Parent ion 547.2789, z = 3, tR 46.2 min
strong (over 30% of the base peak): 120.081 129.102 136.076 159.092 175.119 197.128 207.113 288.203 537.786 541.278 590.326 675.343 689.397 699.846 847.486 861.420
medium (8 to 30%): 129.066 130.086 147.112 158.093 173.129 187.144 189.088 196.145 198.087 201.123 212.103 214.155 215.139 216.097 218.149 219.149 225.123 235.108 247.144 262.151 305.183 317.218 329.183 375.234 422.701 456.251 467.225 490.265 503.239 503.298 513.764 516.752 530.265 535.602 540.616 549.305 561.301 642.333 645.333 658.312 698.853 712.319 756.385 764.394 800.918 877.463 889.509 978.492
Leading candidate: QLDEKEALVSQLSR with an aluminium ion in place of three protons (+23.958 Da); the site is not settled
Estimated confidence: 0.90
Species: Mus musculus; Measured neutral mass: 1638.815 Da
Ions assigned: 590.326 -> y(5), 541.278 -> p-H2O+++, 699.846 -> y(12)++, 175.119 -> y(1), 689.397 -> y(6), 375.234 -> y(3), 214.155 -> a(2), 642.333 -> y(11)++, 329.183 -> a(3), 262.151 -> y(2), 756.385 -> y(13)++, 158.093 -> y(1)-NH3, 516.752 -> b(9)-H2O++, 503.298 -> y(4), 225.123 -> b(2)-NH3, 467.225 -> b(8)-H2O++, 513.764 -> y(9)++

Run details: organism=Mus musculus. The study examines brain proteome changes in a creatine transporter (Slc6a8) knockout mouse model of creatine transporter deficiency and the effect of intranasal dodecyl creatine ester treatment. Label-free proteomics was done on cortex, hippocampus, cerebellum, brain stem and muscle from wild-type, vehicle-treated knockout and treated knockout mice (8 per group). This run set holds vehicle-treated knockout and wild-type mice. The sample was digested using trypsin. Acquisition: HCD on Q Exactive HF.